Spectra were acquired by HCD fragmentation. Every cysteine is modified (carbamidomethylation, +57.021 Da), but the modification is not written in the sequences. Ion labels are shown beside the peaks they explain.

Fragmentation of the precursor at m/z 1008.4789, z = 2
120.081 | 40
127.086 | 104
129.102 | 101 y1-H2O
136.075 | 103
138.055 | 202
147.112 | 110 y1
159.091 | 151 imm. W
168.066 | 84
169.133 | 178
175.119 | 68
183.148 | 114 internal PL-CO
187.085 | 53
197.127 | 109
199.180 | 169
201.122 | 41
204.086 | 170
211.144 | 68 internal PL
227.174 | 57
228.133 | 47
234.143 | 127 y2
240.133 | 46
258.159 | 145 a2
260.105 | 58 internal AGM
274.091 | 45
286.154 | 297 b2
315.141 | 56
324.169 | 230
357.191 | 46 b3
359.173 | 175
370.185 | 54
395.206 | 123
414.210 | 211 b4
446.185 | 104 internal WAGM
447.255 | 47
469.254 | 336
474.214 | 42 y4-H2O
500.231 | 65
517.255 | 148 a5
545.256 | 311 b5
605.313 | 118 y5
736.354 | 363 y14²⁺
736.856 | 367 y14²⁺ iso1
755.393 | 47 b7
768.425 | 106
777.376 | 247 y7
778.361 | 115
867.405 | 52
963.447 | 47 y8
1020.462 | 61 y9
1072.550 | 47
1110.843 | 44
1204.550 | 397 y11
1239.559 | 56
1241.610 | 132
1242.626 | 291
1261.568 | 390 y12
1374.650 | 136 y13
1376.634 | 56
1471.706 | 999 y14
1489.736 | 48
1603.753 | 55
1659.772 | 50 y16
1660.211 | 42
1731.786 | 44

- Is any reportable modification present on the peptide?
  No, nothing to report.

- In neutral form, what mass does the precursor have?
  Subtract 1.00728 from the m/z and multiply the result by 2: 2014.943 Da.

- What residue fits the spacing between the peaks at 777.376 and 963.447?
  They sit 186.071 apart, and that matches tryptophan (W) (residue mass 186.079).

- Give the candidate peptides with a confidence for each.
  VWAGMPLGPSGWGDLEESK
Confidence: 0.99
Also possible: none close

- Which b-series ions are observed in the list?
  b2, b3, b4, b5 and b7.

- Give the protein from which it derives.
  Zinc transporter ZIP5 (SLC39A5, Q6ZMH5), residues 106 to 124.

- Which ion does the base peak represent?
  m/z 1471.706 = y14; the last 14 residues (PLGPSGWGDLEESK), charge 1+.

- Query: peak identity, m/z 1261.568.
  Peak at m/z 1261.568, assigned y12: the last 12 residues (GPSGWGDLEESK), charge 1+.